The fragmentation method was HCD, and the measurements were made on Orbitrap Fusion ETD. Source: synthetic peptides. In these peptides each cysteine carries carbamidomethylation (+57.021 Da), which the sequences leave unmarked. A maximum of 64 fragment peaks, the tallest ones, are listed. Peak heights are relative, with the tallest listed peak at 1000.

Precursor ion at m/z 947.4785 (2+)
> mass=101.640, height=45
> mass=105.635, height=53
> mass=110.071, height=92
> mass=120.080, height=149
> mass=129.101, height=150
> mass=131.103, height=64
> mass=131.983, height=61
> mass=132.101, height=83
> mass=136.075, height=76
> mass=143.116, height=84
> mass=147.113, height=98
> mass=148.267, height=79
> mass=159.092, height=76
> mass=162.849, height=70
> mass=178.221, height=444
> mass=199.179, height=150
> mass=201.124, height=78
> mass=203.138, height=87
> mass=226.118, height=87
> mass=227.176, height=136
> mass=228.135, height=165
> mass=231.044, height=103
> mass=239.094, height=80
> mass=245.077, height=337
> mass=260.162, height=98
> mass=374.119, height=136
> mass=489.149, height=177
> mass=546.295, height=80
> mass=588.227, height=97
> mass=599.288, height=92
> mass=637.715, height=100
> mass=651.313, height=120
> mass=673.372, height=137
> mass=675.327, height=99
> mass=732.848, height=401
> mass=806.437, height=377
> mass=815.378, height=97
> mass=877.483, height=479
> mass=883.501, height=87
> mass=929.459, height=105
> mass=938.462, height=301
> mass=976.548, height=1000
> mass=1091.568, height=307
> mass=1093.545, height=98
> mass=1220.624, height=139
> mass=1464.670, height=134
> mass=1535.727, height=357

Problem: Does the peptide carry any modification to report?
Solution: No modification to report.

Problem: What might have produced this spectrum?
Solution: LLLEHEAAVDEEDAVGAL
P(correct): 99%

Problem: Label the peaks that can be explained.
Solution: b9 = 976.548, b8 = 877.483, b13(2+) = 732.848, b7 = 806.437, b14 = 1535.727, internal DE = 245.077, b10 = 1091.568, prec-H2O(2+) = 938.462, internal DEED = 489.149, internal AVG = 228.135, a2 = 199.179, b11 = 1220.624, b2 = 227.176, internal DEE = 374.119, b13 = 1464.670, b12(2+) = 675.327, y3 = 260.162, immonium H = 110.071, y2 = 203.138, y1 = 132.101, b10(2+) = 546.295

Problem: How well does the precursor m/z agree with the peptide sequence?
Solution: Taking 947.4756 as the calculated m/z, the error equals +3.0 ppm.